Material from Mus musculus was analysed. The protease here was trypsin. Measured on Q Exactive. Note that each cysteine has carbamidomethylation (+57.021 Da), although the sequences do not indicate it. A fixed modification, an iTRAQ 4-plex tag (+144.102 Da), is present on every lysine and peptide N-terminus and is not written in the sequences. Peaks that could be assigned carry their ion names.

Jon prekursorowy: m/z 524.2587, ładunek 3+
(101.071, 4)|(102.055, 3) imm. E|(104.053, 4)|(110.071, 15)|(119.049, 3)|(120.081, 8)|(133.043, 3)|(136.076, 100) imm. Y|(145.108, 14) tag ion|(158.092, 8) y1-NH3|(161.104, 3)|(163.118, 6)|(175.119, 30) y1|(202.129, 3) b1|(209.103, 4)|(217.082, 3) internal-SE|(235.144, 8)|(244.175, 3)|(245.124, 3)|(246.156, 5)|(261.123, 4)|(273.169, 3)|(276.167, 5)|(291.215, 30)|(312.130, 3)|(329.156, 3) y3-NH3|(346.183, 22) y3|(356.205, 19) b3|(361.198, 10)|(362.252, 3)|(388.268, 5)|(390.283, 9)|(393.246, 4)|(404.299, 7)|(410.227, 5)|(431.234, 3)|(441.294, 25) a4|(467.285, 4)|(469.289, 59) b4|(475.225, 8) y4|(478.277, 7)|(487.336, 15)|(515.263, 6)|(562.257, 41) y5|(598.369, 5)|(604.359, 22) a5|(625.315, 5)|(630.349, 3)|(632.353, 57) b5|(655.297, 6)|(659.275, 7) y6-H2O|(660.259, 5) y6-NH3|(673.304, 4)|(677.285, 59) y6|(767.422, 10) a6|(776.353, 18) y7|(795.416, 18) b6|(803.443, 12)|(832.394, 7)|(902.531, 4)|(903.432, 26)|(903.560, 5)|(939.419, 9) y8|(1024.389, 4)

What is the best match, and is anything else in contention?
GPGLYYVDSEGNR
Confidence: confident, 99%
Other candidates: none

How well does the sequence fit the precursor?
The calculated m/z comes out at 524.2588, for an error of -0.2 ppm.

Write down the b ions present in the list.
b1, b3, b4, b5 and b6.

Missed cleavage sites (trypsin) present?
None present.